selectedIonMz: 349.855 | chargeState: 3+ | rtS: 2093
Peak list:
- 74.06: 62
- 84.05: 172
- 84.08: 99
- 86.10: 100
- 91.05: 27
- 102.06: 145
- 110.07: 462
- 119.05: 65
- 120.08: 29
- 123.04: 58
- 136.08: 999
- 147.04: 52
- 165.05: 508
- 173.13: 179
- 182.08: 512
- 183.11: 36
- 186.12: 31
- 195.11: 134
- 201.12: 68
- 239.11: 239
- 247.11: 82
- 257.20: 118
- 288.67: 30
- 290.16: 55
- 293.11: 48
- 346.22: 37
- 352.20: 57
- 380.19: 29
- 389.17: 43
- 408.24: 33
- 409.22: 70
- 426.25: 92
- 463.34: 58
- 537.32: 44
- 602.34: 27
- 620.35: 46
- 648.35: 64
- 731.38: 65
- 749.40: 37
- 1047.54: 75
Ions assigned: 182.08 -> y1; 239.11 -> b2; 352.20 -> b3; 409.22 -> b4; 537.32 -> b5; 293.11 -> y2-H2O; 620.35 -> b6-H2O; 1047.54 -> precursor; 173.13 -> internal-TV-CO; 183.11 -> internal-TV-H2O; 186.12 -> internal-GK; 201.12 -> internal-TV; 74.06 -> Imm-T; 84.05 -> Imm-E-H2O; 84.08 -> Imm-K-NH3; 86.10 -> Imm-L/I; 102.06 -> Imm-E; 110.07 -> Imm-H; 136.08 -> Imm-Y
Top candidate: HTIGKTVEY
Est. probability: 0.99
Molecular formula: C47H74N12O15 | Calculated mass: 1046.5397 Da | Matched intensity: 68% | Bond coverage: 5 of 8 | Organism: Homo sapiens

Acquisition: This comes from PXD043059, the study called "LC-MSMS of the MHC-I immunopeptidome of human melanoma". The sample is from Homo sapiens. The peptides were measured without protease digestion. The instrument was orbitrap.